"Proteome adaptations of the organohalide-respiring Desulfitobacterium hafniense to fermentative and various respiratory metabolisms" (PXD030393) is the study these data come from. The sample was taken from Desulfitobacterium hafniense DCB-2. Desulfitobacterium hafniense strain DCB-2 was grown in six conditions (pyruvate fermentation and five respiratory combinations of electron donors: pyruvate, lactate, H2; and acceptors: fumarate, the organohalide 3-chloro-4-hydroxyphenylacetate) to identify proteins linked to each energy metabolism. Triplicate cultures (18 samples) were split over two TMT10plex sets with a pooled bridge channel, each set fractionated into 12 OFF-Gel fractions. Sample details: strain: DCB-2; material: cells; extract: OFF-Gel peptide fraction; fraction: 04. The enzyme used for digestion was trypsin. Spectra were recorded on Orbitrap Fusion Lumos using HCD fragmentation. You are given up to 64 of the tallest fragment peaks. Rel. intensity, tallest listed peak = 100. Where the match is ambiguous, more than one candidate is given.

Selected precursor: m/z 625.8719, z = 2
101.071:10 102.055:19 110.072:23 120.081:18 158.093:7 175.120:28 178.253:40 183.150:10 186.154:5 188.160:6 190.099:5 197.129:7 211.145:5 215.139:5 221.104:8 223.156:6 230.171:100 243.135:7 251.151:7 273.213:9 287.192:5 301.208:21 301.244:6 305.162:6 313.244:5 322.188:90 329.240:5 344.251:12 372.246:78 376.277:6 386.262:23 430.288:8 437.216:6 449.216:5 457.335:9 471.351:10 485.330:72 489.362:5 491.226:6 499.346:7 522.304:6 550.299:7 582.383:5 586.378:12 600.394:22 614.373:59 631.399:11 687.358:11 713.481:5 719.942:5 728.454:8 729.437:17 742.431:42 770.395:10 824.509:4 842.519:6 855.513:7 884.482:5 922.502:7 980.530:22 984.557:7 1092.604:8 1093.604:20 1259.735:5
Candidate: [+229.1629]-VTVAELFSR
Probability: 0.90
Modifications: a TMT 6/10/11-plex tag on the N-terminus
Elemental formula: C54[13C]4H96N13[15N]O16
Explained intensity: 25%
Backbone bonds with an ion: 6 of 8
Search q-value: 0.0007
Source protein: Major facilitator superfamily MFS_1 (Dhaf_1482, B8FP09)
Position in protein: 252-260
Taxon: Desulfitobacterium hafniense
Stretches of unproven order: V3-A4, F7-S8
Annotation:
101.071 10 unknown
102.055 19 immonium E
110.072 23 unknown
120.081 18 immonium F
158.093 7 y1-NH3
175.120 28 y1
178.253 40 unknown
183.150 10 unknown
186.154 5 unknown
188.160 6 unknown
190.099 5 unknown
197.129 7 unknown
211.145 5 unknown
215.139 5 unknown
221.104 8 unknown
223.156 6 unknown
230.171 100 tag ion
243.135 7 unknown
251.151 7 unknown
273.213 9 unknown
287.192 5 unknown
301.208 21 unknown
301.244 6 a1
305.162 6 unknown
313.244 5 unknown
322.188 90 unknown
329.240 5 b1
344.251 12 unknown
372.246 78 unknown
376.277 6 unknown
386.262 23 unknown
430.288 8 b2
437.216 6 unknown
449.216 5 unknown
457.335 9 unknown
471.351 10 unknown
485.330 72 unknown
489.362 5 unknown
491.226 6 unknown
499.346 7 unknown
522.304 6 y4
550.299 7 unknown
582.383 5 b4-H2O
586.378 12 unknown
600.394 22 b4
614.373 59 unknown
631.399 11 unknown
687.358 11 unknown
713.481 5 unknown
719.942 5 unknown
728.454 8 unknown
729.437 17 b5
742.431 42 unknown
770.395 10 unknown
824.509 4 b6-H2O
842.519 6 b6
855.513 7 unknown
884.482 5 unknown
922.502 7 y8
980.530 22 unknown
984.557 7 unknown
1092.604 8 unknown
1093.604 20 unknown
1259.735 5 unknown
Further peaks fit a co-eluting peptide: [+229.1629]-AALEQLELK[+229.1629]PIM[+15.9949]HLDFR/4 at m/z 625.36, with y2 322.19, b2 372.25, y3 437.22, b3 485.33, y4 550.30, b4 614.37, y5 687.36, b5 742.43, b6 855.51, b7 984.56